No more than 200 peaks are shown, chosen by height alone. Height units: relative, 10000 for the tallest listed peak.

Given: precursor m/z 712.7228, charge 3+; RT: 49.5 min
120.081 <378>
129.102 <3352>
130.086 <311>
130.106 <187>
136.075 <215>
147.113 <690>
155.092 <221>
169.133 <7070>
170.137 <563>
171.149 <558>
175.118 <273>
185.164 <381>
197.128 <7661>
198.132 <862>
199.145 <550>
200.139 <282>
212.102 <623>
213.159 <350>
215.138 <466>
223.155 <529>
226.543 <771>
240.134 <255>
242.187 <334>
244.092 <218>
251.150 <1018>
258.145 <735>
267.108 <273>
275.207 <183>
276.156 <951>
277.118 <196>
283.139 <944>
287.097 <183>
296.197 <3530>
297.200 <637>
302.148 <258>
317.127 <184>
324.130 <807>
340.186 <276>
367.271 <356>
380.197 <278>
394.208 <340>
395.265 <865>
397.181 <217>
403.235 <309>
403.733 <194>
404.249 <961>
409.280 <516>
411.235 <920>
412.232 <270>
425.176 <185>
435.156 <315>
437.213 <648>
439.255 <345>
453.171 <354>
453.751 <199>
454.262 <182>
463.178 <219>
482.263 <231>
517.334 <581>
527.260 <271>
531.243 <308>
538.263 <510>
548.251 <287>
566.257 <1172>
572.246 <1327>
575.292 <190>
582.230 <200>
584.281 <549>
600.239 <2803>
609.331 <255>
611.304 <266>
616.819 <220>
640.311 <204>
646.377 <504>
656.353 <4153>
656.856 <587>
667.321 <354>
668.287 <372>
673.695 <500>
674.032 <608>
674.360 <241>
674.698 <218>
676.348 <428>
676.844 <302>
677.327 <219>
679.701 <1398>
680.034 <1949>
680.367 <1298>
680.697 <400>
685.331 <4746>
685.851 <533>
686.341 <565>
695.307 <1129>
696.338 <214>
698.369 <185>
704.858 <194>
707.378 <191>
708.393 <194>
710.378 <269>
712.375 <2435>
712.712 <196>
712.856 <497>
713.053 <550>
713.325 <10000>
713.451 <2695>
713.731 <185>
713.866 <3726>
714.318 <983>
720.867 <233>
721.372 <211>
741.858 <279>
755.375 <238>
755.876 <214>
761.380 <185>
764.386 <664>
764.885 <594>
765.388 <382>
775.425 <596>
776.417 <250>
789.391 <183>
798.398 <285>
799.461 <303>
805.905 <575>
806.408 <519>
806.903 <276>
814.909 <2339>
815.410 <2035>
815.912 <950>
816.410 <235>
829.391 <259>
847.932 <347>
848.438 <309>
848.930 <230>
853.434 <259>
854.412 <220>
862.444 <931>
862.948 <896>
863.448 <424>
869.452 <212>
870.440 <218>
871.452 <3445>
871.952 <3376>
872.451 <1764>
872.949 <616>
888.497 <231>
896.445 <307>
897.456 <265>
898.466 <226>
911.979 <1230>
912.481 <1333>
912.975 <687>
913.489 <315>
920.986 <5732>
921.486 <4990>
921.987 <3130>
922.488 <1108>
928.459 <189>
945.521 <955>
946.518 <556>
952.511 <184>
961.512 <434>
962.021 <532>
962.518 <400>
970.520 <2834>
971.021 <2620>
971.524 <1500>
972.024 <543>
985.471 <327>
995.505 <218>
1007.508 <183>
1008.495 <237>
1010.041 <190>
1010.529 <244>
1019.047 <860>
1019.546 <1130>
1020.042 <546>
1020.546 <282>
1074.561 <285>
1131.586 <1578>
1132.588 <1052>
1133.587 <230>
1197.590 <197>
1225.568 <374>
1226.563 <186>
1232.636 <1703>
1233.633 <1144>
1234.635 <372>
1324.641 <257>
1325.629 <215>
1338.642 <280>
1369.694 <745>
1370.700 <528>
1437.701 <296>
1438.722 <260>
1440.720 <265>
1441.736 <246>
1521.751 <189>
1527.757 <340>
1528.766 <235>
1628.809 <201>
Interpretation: VPVVLTSAHTGEGIEELKEK
Chance of being right: 0.99
Formula: C94H158N24O32; Theoretical neutral mass: 2135.1474 Da; Matched intensity: 61%; Backbone bonds with an ion: 19 of 19; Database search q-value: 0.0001; Protein's organism: Fervidobacterium pennivorans; Measured neutral mass: 2135.147 Da; Order not fixed by the main ion series: none
Marked peaks:
  129.102 y1-18
  130.086 y1-17
  130.106 y1-18 iso1
  147.113 y1
  169.133 a2
  170.137 a2 iso1
  171.149 int VV-28
  185.164 int VL-28
  197.128 b2
  198.132 b2 iso1
  199.145 int VV
  213.159 int VL
  215.138 int LT
  242.187 int LK
  244.092 int GEG
  258.145 y2-18
  276.156 y2
  296.197 b3
  297.200 b3 iso1
  367.271 a4
  395.265 b4
  397.181 int TSAH
  404.249 y3
  409.280 int PVVL
  425.176 int HTGE
  517.334 y4
  616.819 y11^2
  646.377 y5
  676.348 y12-18^2
  676.844 y12-18^2 iso1
  679.701 y19^3
  680.034 y19^3 iso1
  680.367 y19^3 iso2
  680.697 y19^3 iso3
  720.867 y13^2
  721.372 y13^2 iso1
  755.375 y14-18^2
  755.876 y14-18^2 iso1
  764.386 y14^2
  764.885 y14^2 iso1
  765.388 y14^2 iso2
  775.425 y6
  805.905 y15-18^2
  806.408 y15-18^2 iso1
  806.903 y15-18^2 iso2
  814.909 y15^2
  815.410 y15^2 iso1
  815.912 y15^2 iso2
  816.410 y15^2 iso3
  862.444 y16-18^2
  862.948 y16-18^2 iso1
  863.448 y16-18^2 iso2
  871.452 y16^2
  871.952 y16^2 iso1
  872.451 y16^2 iso2
  872.949 y16^2 iso3
  888.497 y7
  911.979 y17-18^2
  912.481 y17-18^2 iso1
  912.975 y17-18^2 iso2
  920.986 y17^2
  921.486 y17^2 iso1
  921.987 y17^2 iso2
  922.488 y17^2 iso3
  945.521 y8
  946.518 y8 iso1
  961.512 y18-18^2
  962.021 y18-18^2 iso1
  962.518 y18-18^2 iso2
  970.520 y18^2
  971.021 y18^2 iso1
  971.524 y18^2 iso2
  972.024 y18^2 iso3
  1010.041 y19-18^2
  1010.529 y19-17^2
  1019.047 y19^2
  1019.546 y19^2 iso1
  1020.042 y19^2 iso2
  1020.546 y19^2 iso3
  1074.561 y9
  1131.586 y10
  1132.588 y10 iso1
  1133.587 y10 iso2
  1232.636 y11
  1233.633 y11 iso1
  1234.635 y11 iso2
  1369.694 y12
  1370.700 y12 iso1
  1440.720 y13
  1527.757 y14
  1528.766 y14 iso1
  1628.809 y15

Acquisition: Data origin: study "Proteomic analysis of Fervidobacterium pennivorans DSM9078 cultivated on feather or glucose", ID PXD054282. Species: Fervidobacterium pennivorans DSM 9078. Experimental condition: strain: DSM 9078; genome: CP003260. Protease for the digest: trypsin. The peptides were measured on Orbitrap Exploris 480.